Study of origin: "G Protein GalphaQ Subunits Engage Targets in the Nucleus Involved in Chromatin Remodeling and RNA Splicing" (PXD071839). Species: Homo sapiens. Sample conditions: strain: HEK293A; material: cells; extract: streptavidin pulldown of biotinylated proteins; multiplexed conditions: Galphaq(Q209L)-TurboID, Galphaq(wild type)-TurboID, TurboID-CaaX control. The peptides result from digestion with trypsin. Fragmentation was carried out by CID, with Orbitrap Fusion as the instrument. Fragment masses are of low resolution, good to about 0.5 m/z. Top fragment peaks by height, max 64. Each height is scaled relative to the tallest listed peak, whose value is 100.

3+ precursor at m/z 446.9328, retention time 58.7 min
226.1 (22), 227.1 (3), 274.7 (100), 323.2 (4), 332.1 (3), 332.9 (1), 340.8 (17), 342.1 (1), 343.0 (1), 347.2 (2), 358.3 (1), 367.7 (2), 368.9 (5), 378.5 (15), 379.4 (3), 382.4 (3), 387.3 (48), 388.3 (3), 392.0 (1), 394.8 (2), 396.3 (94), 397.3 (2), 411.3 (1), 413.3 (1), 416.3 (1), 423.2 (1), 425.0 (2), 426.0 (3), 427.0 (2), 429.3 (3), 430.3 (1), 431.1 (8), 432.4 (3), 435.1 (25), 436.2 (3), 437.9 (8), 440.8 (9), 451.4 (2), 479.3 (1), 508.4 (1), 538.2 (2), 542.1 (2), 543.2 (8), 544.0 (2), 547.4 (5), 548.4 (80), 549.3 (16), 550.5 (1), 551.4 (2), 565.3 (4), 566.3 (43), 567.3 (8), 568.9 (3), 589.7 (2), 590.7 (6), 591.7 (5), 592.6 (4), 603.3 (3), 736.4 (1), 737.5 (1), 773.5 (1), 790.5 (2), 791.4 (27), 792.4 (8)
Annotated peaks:
- y1++, 226.1
- y2, 548.4
- y2++, 274.7
- y4++, 387.3
- y5++, 431.1
- b3, 566.3
- b5, 791.4
- b5++, 396.3
- prec-H2O+++, 440.8
- y2 isotope, 549.3
- b3 isotope, 567.3
- b5 isotope, 792.4
Likeliest peptide: (tmtpro)-SSSPQPK(tmtpro)
Confidence: 0.90
Elemental formula: C46[13C]14H101N11[15N]4O18; Intensity explained: 72%; Bond coverage: 4 of 6; Precursor neutral mass: 1337.777 Da; Order taken from the database: S1-S2, P4-Q5